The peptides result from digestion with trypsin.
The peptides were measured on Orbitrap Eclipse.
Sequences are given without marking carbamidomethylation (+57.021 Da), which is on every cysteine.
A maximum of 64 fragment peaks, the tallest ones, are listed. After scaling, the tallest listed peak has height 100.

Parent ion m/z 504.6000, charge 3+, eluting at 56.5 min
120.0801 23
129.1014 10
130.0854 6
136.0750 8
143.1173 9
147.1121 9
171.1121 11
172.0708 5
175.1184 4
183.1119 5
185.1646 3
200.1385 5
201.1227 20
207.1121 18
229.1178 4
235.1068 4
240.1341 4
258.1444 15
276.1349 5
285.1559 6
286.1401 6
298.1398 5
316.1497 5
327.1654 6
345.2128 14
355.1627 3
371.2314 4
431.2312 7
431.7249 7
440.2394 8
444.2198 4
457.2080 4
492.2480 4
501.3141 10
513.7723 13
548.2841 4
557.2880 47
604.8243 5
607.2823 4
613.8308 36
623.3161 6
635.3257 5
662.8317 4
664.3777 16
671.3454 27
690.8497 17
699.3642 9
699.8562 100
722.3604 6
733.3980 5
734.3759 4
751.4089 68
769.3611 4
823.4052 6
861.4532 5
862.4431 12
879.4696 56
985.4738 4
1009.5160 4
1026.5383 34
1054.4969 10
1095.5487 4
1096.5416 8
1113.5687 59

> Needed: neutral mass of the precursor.
M = (m/z − 1.00728) × 3 = 1510.778 Da.

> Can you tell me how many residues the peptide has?
Length: 13 residues.

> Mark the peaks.
120.0801 (imm F), 129.1014 (y1-H2O), 130.0854 (y1-NH3), 136.0750 (imm Y), 143.1173 (a2), 147.1121 (y1), 171.1121 (b2), 183.1119 (int. LS-H2O), 201.1227 (int. LS), 207.1121 (int. SF-CO), 229.1178 (int. N(+0.98)L), 235.1068 (int. SF), 258.1444 (a3), 276.1349 (int. FQ), 286.1401 (b3), 298.1398 (int. N(+0.98)LS-H2O), 316.1497 (int. N(+0.98)LS), 345.2128 (y3), 431.2312 (y7-H2O++), 431.7249 (y7-NH3++), 440.2394 (y7++), 501.3141 (y4), 513.7723 (y8++), 548.2841 (y9-H2O++), 557.2880 (y9++), 604.8243 (y10-H2O++), 613.8308 (y10++), 662.8317 (y11-NH3++), 664.3777 (y5), 671.3454 (y11++), 690.8497 (y12-H2O++), 699.8562 (y12++), 733.3980 (y6-H2O), 751.4089 (y6), 861.4532 (y7-H2O), 862.4431 (y7-NH3), 879.4696 (y7), 1009.5160 (y8-NH3), 1026.5383 (y8), 1095.5487 (y9-H2O), 1096.5416 (y9-NH3), 1113.5687 (y9)

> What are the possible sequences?
IGN(+0.98)LSFQSYRPTK
Reliability: near certain, 99%

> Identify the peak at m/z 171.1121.
m/z 171.1121 is assigned as b2, that is, the first 2 residues (IG), charge 1+.

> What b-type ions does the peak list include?
b2 and b3.